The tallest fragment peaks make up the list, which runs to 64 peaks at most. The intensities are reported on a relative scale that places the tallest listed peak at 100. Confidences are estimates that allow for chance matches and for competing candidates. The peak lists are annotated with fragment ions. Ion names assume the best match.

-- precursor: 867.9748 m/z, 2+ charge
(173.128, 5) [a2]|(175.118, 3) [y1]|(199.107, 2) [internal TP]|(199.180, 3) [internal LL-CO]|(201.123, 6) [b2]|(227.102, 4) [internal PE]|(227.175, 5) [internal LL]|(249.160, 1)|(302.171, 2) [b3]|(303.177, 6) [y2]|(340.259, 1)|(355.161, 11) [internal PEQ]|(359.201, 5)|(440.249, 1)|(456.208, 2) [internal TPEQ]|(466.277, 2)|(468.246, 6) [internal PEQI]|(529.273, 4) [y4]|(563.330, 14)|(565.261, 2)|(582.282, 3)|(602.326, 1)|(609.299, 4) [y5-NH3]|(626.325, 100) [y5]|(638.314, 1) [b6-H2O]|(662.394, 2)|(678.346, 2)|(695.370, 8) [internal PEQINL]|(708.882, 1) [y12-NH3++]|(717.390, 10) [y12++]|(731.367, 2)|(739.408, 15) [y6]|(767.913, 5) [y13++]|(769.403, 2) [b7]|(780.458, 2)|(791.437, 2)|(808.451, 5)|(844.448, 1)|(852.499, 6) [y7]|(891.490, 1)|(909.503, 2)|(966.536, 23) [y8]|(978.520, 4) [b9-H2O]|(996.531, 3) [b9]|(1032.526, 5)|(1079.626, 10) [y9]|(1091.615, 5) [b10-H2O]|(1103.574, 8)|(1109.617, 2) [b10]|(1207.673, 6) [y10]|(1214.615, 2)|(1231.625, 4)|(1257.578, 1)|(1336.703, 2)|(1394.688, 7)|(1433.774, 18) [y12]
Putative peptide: SLTPEQINLLPPEQR, near certain
Mods: none; Chemical formula: C76H127N21O25; Monoisotopic mass: 1733.9312 Da; Bond coverage: 11 of 14; Measured neutral mass: 1733.935 Da; Order not shown by the fragments: S1-L2, P4-E5, P12-E13

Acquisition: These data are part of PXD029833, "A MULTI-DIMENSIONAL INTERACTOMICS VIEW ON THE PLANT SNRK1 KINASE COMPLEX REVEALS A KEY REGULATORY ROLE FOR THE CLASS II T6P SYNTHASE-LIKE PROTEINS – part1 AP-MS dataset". The biological source of the sample is Arabidopsis thaliana. Enzyme: trypsin.